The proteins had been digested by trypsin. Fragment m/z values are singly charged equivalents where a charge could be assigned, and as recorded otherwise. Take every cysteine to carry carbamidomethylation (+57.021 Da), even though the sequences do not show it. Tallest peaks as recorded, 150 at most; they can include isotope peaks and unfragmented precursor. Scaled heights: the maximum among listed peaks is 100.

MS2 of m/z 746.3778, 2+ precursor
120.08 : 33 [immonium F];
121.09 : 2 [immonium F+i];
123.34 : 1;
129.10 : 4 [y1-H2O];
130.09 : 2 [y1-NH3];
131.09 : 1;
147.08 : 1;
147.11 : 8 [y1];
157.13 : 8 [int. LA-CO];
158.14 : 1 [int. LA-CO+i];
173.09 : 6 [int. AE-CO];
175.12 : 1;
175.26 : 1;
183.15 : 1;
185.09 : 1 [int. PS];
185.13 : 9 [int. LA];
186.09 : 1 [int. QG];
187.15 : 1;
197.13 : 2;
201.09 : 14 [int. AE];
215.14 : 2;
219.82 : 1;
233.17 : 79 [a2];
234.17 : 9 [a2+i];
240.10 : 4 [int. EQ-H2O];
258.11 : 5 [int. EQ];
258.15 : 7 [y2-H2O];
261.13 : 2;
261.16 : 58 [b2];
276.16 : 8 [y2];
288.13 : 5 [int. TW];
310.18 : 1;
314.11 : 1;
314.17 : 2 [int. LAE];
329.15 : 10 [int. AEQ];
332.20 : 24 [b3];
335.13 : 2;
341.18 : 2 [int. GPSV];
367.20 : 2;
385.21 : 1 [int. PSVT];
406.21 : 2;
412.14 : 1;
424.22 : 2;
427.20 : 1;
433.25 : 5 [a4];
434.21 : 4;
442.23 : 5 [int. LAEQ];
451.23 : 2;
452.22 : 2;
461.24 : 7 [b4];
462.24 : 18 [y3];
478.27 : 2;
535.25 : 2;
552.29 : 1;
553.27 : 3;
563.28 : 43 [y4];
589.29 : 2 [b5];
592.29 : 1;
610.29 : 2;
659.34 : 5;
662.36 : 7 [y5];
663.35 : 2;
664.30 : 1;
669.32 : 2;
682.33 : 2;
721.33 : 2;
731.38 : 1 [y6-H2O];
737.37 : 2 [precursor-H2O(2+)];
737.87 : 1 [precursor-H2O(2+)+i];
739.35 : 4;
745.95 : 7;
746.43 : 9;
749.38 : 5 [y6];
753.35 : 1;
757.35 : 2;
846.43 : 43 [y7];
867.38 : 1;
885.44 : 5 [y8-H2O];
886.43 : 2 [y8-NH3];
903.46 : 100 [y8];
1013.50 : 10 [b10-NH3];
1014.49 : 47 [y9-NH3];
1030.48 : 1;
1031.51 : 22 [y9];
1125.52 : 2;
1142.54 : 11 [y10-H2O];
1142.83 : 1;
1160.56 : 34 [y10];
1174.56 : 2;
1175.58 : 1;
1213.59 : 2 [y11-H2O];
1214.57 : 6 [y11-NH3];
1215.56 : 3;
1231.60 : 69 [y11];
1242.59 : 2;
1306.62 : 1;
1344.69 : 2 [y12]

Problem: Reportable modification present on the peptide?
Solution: No, none.

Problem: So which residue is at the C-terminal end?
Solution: Lysine, written K.

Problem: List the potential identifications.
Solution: {"FLAEQGPSVTWEK": "firm"}

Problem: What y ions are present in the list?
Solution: y1, y2, y3, y4, y5, y6, y7, y8, y9, y10, y11 and y12.

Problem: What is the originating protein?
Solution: UTP--glucose-1-phosphate uridylyltransferase (LOC113501660, A0A7E5WD39, Trichoplusia ni), residues 78 to 90.

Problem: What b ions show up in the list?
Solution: b2, b3, b4 and b5.

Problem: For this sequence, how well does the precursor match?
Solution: Using the theoretical m/z of 746.3775, one obtains an error of +0.3 ppm.